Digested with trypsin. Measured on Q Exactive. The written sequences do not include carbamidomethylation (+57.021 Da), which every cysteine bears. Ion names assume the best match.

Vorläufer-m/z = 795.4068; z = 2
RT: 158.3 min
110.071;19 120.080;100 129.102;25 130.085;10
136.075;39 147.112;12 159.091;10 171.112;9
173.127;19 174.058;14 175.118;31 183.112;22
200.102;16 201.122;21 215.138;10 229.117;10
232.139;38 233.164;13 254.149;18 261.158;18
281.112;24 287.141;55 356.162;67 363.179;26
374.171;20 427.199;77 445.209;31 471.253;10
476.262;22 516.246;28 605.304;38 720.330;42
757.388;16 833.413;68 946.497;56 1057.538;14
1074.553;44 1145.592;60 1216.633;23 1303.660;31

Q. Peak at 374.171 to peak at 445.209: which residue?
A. Between the peaks lies a gap of 71.038, matching alanine (A), for which the residue mass is 71.037.

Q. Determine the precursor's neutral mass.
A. The value is 1588.799 Da, the product of (m/z − 1.00728) and 2.

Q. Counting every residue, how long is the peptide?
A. Residue count: 14.

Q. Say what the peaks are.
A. 175.118 -> y1 +R; 232.139 -> y2 +G; 363.179 -> y3 +M; 476.262 -> y4 +L; 605.304 -> y5 +E; 720.330 -> y6 +D; 833.413 -> y7 +L; 946.497 -> y8 +L; 1074.553 -> y9 +Q; 1145.592 -> y10 +A; 1216.633 -> y11 +A; 1303.660 -> y12 +S; 174.058 -> b1 +[Acetyl]-M; 287.141 -> b2 +L; 374.171 -> b3 +S; 445.209 -> b4 +A; 516.246 -> b5 +A; 757.388 -> b7 +QL; 1057.538 -> y9-NH3; 356.162 -> b3-H2O; 427.199 -> b4-H2O; 173.127 -> int(LS-CO); 183.112 -> int(LS-H2O); 200.102 -> int(AQ); 201.122 -> int(LS); 229.117 -> int(LD)

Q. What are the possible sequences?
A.
* [Acetyl]-MLSAAQLLDELMGR | near certain

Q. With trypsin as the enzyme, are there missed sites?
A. Missed sites: 0.